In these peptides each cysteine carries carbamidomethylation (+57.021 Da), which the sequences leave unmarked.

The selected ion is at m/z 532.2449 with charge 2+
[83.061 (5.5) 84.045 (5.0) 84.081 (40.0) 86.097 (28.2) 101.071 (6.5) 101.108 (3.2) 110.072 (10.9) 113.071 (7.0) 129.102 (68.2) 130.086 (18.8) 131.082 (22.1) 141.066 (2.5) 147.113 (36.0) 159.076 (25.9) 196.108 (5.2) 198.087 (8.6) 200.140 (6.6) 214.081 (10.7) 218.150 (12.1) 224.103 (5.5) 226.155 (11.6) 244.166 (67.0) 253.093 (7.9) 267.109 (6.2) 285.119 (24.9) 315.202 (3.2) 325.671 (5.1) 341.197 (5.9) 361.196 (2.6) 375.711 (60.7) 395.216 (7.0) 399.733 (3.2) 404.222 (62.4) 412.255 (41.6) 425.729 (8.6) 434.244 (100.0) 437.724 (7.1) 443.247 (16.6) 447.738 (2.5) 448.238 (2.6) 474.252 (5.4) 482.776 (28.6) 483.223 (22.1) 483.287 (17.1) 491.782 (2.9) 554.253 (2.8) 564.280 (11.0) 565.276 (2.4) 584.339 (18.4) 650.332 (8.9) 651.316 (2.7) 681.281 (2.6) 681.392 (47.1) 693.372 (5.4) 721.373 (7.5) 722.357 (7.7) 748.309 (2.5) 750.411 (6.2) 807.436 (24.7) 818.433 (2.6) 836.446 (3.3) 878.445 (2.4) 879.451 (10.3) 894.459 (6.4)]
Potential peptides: {"ASGS[Phospho]PTAPAPK": "secure"}
Modified residues: phosphorylation on S4
Elemental formula: C42H71N12O18P
Precursor error: +0.5 ppm
Intensity explained: 64%
Bond coverage: 8 of 10
Measured neutral mass: 1062.475 Da
Order not fixed by the main ion series: A1-S2, G3-S4
Matched peaks: 147.113: y1, 244.166: y2, 315.202: y3, 412.255: y4, 483.287: y5, 584.339: y6, 681.392: y7, 341.197: y7++, 159.076: b2, 129.102: y1-H2O, 130.086: y1-NH3, 226.155: y2-H2O, 750.411: y8-H3PO4, 375.711: y8-H3PO4++, 807.436: y9-H3PO4, 404.222: y9-H3PO4++, 894.459: y10-H3PO4, 447.738: y10-H3PO4++, 141.066: b2-H2O, 198.087: b3-H2O, 285.119: b4-H3PO4, 483.223: b6-H3PO4, 554.253: b7-H3PO4, 131.082: a2, 84.081: Imm-K-NH3, 101.108: Imm-K, 448.238: y10-H3PO4++ M+1

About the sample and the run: The analysed material came from Xenopus tropicalis. Experimental condition: material: whole embryo lysate, soluble fraction; genotype: wild type; treatment: uninjected control; time: stage 12. The peptides were measured on LTQ Orbitrap Elite.